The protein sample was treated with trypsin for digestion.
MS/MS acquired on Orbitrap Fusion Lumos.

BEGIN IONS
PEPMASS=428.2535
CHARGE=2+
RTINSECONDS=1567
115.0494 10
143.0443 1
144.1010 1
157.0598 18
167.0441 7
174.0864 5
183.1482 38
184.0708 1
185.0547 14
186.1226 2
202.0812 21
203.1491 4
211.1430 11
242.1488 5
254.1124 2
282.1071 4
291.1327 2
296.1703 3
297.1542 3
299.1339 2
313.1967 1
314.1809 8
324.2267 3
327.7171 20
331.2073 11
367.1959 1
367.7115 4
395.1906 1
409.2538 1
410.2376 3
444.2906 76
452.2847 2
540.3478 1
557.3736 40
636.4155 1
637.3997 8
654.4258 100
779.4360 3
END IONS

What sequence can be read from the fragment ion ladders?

For precursor m/z 428.2535 and charge 2+: neutral mass 854.492 Da.

The y ladder begins at 19.018 (water plus a proton) and is read from the C-terminus:
y(n) 203.1491: +184.1313 = a gap that could be A + L/I
y(n) 331.2073: +128.0582 = Q
y(n) 444.2906: +113.0833 = L/I
y(n) 557.3736: +113.0830 = L/I
y(n) 654.4258: +97.0522 = P
Beyond the last y ion, up to the whole peptide (MH+): 201.07 = a gap that could be N + S

b ladder as read from the N-terminus, with a proton (1.007) as the base:
b2 202.0812: +201.0739 = a gap that could be N + S
b3 299.1339: +97.0527 = P

These singly charged ions give only part of the sequence: (201.0739 Da)PLLQ(184.1313 Da). Any L could be I.

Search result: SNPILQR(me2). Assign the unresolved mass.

The gap of 201.0739 is SN, calculated 201.075.
The gap of 184.1313 is R(me2), calculated 184.132.
The whole peptide comes to 854.497 Da, against 854.492 measured.

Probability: 0.90
Peak assignments:
- 174.0864: a2
- 183.1482: internal PI-CO
- 184.0708: b2-H2O
- 185.0547: b2-NH3
- 186.1226: y1-NH3
- 202.0812: b2
- 203.1491: y1
- 211.1430: internal PI
- 242.1488: internal LQ
- 282.1071: b3-NH3
- 299.1339: b3
- 313.1967: y2-H2O
- 314.1809: y2-NH3
- 324.2267: internal PIL
- 327.7171: y5(2+)
- 331.2073: y2
- 395.1906: b4-NH3
- 444.2906: y3
- 452.2847: internal PILQ
- 540.3478: y4-NH3
- 557.3736: y4
- 637.3997: y5-NH3
- 654.4258: y5